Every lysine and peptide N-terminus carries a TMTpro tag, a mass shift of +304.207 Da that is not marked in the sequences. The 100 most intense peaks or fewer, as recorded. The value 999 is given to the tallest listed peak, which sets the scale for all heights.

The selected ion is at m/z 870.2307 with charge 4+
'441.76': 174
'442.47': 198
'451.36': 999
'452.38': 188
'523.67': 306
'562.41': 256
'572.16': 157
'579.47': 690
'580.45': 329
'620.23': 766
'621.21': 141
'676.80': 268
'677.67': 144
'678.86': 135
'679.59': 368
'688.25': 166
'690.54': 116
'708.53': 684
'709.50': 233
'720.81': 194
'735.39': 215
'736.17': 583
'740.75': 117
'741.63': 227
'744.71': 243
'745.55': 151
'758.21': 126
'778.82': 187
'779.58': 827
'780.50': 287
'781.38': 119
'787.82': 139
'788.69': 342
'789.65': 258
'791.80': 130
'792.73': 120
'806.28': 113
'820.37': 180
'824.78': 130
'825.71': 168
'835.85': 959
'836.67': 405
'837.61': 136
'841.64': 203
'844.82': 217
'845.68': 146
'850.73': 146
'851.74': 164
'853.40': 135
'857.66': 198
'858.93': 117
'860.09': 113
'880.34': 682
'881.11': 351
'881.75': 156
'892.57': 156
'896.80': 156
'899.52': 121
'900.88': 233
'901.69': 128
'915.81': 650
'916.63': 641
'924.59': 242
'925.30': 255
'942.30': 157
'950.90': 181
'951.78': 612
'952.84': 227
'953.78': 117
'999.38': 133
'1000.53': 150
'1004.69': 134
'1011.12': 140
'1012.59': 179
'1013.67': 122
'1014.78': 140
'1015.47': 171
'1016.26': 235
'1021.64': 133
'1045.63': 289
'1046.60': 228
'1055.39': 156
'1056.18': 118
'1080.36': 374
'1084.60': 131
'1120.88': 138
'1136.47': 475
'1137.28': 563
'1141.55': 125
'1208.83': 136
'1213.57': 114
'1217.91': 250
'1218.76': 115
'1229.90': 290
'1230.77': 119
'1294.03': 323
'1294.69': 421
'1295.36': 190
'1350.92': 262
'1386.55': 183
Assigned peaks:
| m/z | ion |
|---|---|
| 451.36 | y1 +K |
| 579.47 | y2 +Q |
| 708.53 | y3 +E |
| 779.58 | y4 +A |
| 892.57 | y5 +L |
| 1021.64 | y6 +E |
| 1045.63 | b6 |
| 523.67 | b6++ |
| 744.71 | b10++ |
| 844.82 | b12++ +SL |
| 880.34 | b13++ +A |
| 915.81 | b14++ +A |
| 1136.47 | b18++ |
| 1294.03 | b20++ +WE |
| 562.41 | y2-NH3 |
| 452.38 | y1 13C |
| 580.45 | y2 13C |
| 709.50 | y3 13C |
| 780.50 | y4 13C |
| 1046.60 | b6 13C |
Best hit: HVLVEYPMTLSLAAAQELWELAEQK
Chance of being right: 99%
Modified residues: only the fixed ones
Formula: C147[13C]14H255N33[15N]4O45S
Calculated monoisotopic mass: 3476.8875 Da
Mass error: +1.8 ppm
Species: Homo sapiens

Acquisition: Taxon: Homo sapiens. Conditions of this sample: strain: HEK293T; material: cultured cells; extract: AHA-labelled newly synthesized proteins, streptavidin enrichment. Peptides were generated by digestion with trypsin. The peptide ions were fragmented by CID; the mass spectrometer was Orbitrap Fusion Lumos. Fragment masses are of low resolution, good to about 0.5 m/z.